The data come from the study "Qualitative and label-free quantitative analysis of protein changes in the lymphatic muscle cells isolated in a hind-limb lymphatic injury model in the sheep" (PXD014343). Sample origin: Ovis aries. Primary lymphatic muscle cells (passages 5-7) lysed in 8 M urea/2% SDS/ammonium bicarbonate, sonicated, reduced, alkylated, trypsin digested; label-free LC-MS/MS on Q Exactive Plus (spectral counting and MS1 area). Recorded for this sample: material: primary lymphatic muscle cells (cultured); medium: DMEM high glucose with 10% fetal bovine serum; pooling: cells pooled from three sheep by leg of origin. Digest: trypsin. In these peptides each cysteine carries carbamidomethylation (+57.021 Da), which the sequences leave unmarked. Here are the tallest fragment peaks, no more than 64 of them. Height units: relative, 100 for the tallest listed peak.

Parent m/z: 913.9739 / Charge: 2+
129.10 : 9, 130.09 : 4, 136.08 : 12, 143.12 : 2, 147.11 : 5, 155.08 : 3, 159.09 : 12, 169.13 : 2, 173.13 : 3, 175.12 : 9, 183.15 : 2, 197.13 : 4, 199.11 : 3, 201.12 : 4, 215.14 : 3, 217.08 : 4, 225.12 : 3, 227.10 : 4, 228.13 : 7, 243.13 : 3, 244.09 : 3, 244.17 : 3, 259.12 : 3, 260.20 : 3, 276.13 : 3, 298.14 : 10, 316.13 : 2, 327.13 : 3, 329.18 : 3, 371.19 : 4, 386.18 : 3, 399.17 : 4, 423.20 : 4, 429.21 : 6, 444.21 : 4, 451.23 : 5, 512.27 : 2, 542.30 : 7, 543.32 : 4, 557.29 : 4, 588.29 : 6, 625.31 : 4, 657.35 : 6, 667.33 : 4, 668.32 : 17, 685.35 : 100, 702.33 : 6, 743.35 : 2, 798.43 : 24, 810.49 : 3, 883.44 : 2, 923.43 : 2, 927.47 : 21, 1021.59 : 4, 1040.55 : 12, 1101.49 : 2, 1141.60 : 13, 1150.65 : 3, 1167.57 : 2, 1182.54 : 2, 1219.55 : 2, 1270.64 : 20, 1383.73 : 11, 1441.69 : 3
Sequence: DTVQLETLELPPGCVR
Assignment confidence: 99%
Modifications: only the fixed ones; Elemental formula: C78H131N21O27S; Precursor mass error: +4.8 ppm; Explained intensity: 63%; Bond coverage: 9 of 15; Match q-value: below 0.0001; Observed mass: 1825.933 Da
Peak identities:
129.10 : 9 (?), 130.09 : 4 (?), 136.08 : 12 (?), 143.12 : 2 (?), 147.11 : 5 (?), 155.08 : 3 (int PG), 159.09 : 12 (?), 169.13 : 2 (?), 173.13 : 3 (int TV-28), 175.12 : 9 (y1), 183.15 : 2 (?), 197.13 : 4 (int TL-18), 199.11 : 3 (?), 201.12 : 4 (int TV), 215.14 : 3 (int TL), 217.08 : 4 (b2), 225.12 : 3 (int LE-18), 227.10 : 4 (?), 228.13 : 7 (int VQ), 243.13 : 3 (int LE), 244.09 : 3 (?), 244.17 : 3 (?), 259.12 : 3 (?), 260.20 : 3 (?), 276.13 : 3 (?), 298.14 : 10 (b3-18), 316.13 : 2 (?), 327.13 : 3 (?), 329.18 : 3 (int TVQ), 371.19 : 4 (int QLE), 386.18 : 3 (?), 399.17 : 4 (?), 423.20 : 4 (?), 429.21 : 6 (?), 444.21 : 4 (b4), 451.23 : 5 (?), 512.27 : 2 (y9-17(2+)), 542.30 : 7 (?), 543.32 : 4 (?), 557.29 : 4 (b5), 588.29 : 6 (y5), 625.31 : 4 (?), 657.35 : 6 (?), 667.33 : 4 (?), 668.32 : 17 (b6-18), 685.35 : 100 (y6), 702.33 : 6 (?), 743.35 : 2 (?), 798.43 : 24 (y7), 810.49 : 3 (?), 883.44 : 2 (b8-17), 923.43 : 2 (?), 927.47 : 21 (y8), 1021.59 : 4 (?), 1040.55 : 12 (?), 1101.49 : 2 (?), 1141.60 : 13 (y10), 1150.65 : 3 (?), 1167.57 : 2 (?), 1182.54 : 2 (?), 1219.55 : 2 (?), 1270.64 : 20 (y11), 1383.73 : 11 (y12), 1441.69 : 3 (?)